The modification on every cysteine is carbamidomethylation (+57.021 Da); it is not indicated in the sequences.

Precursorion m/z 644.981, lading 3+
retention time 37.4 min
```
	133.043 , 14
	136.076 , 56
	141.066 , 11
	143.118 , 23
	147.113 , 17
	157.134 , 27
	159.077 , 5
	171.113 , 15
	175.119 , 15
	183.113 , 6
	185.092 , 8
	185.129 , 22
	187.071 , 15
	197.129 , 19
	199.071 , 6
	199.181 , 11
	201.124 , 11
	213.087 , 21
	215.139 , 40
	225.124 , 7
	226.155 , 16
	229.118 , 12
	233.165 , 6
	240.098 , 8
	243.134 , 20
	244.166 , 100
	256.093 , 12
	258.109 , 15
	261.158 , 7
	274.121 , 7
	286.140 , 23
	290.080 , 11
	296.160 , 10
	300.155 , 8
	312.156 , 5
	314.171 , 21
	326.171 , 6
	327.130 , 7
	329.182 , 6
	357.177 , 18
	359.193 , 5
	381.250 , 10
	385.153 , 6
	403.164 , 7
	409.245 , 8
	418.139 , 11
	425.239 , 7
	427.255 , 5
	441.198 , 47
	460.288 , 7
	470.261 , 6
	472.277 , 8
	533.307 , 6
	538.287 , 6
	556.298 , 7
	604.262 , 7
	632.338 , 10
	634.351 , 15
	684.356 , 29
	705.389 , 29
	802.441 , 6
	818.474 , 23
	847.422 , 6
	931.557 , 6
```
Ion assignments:
  147.113 y(1)
  244.166 y(2)
  359.193 y(3)
  472.277 y(4)
  684.356 y(6)
  847.422 y(7)
  243.134 b(2)
  314.171 b(3)
  427.255 b(4)
  556.298 b(5)
  226.155 y(2)-18
  225.124 b(2)-18
  296.160 b(3)-18
  409.245 b(4)-18
  538.287 b(5)-18
  215.139 a(2)
  326.171 PDI internal
  385.153 ELC-18 internal
  403.164 ELC internal
  418.139 CEQ internal
  441.198 PDID internal
  133.043 Imm-C(cam)
  136.076 Imm-Y
Possible peptides:
#1 EIAIELCEQYPDIDPK (high)
Mods: only the fixed ones | Intensity explained: 48% | Cleavages seen: 10 of 15 | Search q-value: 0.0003 | Protein: Fe-S assembly protein IscX (iscX, A0AAW4B376) | Neutral mass: 1931.921 Da | Residues the ladder does not order: E1-I2, L6-Q9, P11-D12

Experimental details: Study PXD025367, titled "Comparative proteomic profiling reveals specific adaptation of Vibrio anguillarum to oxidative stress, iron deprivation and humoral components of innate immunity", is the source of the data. Sample organism: Vibrio anguillarum. Cultures in LB with 2% salt (LBs20) at 25°C harvested at several OD600 values or grown in M9va with salmon serum; pellet and secretome separated, bead homogenization, TCA precipitation, trypsin digestion, nanoLC-MS/MS on Ultimate 3000 with Q Exactive. The protease here was trypsin. Tandem mass spectra were obtained on Q Exactive by means of HCD fragmentation.